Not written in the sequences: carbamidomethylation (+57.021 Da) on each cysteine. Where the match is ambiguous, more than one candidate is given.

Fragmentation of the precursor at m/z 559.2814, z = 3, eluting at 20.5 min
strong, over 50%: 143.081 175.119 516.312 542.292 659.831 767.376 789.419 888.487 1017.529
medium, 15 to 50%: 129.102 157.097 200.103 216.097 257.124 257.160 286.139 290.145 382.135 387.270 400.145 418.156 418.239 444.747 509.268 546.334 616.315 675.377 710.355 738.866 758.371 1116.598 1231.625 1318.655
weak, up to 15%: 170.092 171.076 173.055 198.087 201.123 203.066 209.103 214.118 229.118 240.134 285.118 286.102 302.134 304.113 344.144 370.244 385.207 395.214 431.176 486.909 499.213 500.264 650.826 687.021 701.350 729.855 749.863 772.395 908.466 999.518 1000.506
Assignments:
1017.529 → y8
789.419 → y6
175.119 → y1
767.376 → y14^2
888.487 → y7
659.831 → y11^2
143.081 → b1
758.371 → y14-H2O^2
616.315 → y10^2
1116.598 → y9
546.334 → y4
1231.625 → y10
418.239 → y3
738.866 → y13^2
509.268 → y8^2
710.355 → y12^2
444.747 → y7^2
200.103 → b2
675.377 → y5
216.097 → internal GGT
1318.655 → y11
257.124 → b3
290.145 → y2
1000.506 → y8-NH3
304.113 → internal TSD
214.118 → internal VN
431.176 → internal SDVE
229.118 → internal VE
302.134 → internal SDV
772.395 → y6-NH3
999.518 → y8-H2O
729.855 → y13-H2O^2
201.123 → internal VE-CO
286.102 → internal TSD-H2O
500.264 → y8-H2O^2
650.826 → y11-H2O^2
344.144 → internal DVE
701.350 → y12-H2O^2
198.087 → internal GGT-H2O
203.066 → internal SD
395.214 → y6^2
First choice: (+43.01)-VGGTSDVEVNEKKDR
Est. probability: 99%
Lower-ranked matches: none close
Molecular formula: C67H114N22O28
Intensity explained: 71%
Source protein: 60 kDa heat shock protein, mitochondrial (HSPD1, P10809)
Protein positions: 406-420
Taxon: Homo sapiens
Residues the ladder does not order: none

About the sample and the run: organism=Homo sapiens. Sample conditions: clinical group: histologically normal; time: fetal; material: heart; extract: basic reversed-phase peptide fractionation; method: basic reversed-phase fractionation, LTQ Orbitrap Elite; fraction: 17. The digest was prepared with trypsin. Fragmentation | HCD.